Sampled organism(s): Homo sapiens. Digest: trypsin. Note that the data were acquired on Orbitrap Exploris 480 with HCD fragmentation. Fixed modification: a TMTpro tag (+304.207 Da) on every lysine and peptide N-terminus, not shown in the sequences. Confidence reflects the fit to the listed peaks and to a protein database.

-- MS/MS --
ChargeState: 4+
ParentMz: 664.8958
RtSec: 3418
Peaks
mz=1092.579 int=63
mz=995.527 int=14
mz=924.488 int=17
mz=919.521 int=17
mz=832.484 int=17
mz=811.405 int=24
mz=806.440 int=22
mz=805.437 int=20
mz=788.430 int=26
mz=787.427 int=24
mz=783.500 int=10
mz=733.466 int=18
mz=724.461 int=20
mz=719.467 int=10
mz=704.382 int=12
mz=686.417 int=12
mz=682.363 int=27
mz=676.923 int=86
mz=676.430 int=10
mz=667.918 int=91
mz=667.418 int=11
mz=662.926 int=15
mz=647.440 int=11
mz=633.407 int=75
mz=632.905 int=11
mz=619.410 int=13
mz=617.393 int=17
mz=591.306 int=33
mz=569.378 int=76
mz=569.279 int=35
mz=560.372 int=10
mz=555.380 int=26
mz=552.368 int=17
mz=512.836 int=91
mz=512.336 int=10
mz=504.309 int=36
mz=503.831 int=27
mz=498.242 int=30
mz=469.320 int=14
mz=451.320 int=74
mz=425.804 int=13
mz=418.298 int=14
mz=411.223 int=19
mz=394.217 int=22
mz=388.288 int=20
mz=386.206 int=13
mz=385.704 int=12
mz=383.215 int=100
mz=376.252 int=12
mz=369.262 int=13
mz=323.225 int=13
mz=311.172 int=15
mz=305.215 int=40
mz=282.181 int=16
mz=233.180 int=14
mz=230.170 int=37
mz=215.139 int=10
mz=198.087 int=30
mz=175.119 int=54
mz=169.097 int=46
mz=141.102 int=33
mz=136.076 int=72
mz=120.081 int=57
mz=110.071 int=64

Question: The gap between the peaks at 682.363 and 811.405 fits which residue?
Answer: Gap of 129.042 observed, consistent with residue mass 129.043 for glutamate (E).

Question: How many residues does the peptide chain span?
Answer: 19 amino acid residues.

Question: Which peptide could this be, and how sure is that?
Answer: KISSIQSIVPALEIAN(deam)AHR
P(correct): 99%
Other candidates: n/a

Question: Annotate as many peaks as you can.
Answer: 175.12 -> y1, 383.22 -> y3, 498.24 -> y4, 569.28 -> y5, 682.36 -> y6, 811.41 -> y7, 924.49 -> y8, 995.53 -> y9, 1092.58 -> y10, 369.26 -> b1²⁺, 425.80 -> b2²⁺, 469.32 -> b3²⁺, 512.84 -> b4²⁺, 569.38 -> b5²⁺, 633.41 -> b6²⁺, 676.92 -> b7²⁺, 733.47 -> b8²⁺, 503.83 -> b4-H2O²⁺, 560.37 -> b5-H2O²⁺, 667.92 -> b7-H2O²⁺, 724.46 -> b8-H2O²⁺, 141.10 -> int(PA-CO), 169.10 -> int(PA), 282.18 -> int(PAL), 411.22 -> int(PALE), 110.07 -> immonium H, 305.22 -> intact tag

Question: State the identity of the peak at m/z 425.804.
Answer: m/z 425.804 is b2²⁺: the first 2 residues (KI), charge 2+.

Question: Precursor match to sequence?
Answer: The deviation from the calculated m/z of 664.8965 is -1.0 ppm.

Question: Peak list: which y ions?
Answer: y1, y3, y4, y5, y6, y7, y8, y9 and y10.

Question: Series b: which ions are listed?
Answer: b1, b2, b3, b4, b5, b6, b7 and b8.